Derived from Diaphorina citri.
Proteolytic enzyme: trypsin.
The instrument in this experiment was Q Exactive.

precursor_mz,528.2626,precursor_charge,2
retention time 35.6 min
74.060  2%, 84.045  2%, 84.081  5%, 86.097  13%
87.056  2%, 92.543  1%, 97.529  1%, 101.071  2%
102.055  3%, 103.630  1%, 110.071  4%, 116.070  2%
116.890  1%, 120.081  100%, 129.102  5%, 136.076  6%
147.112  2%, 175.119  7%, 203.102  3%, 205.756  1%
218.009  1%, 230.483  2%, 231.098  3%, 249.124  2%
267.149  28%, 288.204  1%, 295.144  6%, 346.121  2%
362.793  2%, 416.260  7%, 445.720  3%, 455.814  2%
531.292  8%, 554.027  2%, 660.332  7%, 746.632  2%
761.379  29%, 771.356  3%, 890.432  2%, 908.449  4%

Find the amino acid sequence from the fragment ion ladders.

The precursor sits at m/z 528.2626 with charge 2+, so the neutral mass is 1054.511 Da.

y ladder, read from the C-terminal end, beginning with water plus a proton (19.018):
y1 175.119: +156.101 = R
y2 288.204: +113.085 = L/I
y3 416.260: +128.056 = Q
y4 531.292: +115.032 = D
y5 660.332: +129.040 = E
y6 761.379: +101.047 = T
y7 908.449: +147.070 = F
MH+ exceeds the last y ion by 147.07, corresponding to F

For the matched peptide, FFTEDQLR, the calculated mass is 1054.508 Da. Caveat: nothing in these steps tells L from I.

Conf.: high, 99%
Annotation: Imm-T at 74.060; Imm-E-H2O at 84.045; Imm-L/I at 86.097; Imm-Q at 101.071; Imm-E at 102.055; Imm-F at 120.081; y1+ at 175.119; TE-CO internal at 203.102; TE internal at 231.098; FT internal at 249.124; a2+ at 267.149; y2+ at 288.204; b2+ at 295.144; y3+ at 416.260; y7-H2O++ at 445.720; y4+ at 531.292; y5+ at 660.332; y6+ at 761.379; y7-H2O+ at 890.432; y7+ at 908.449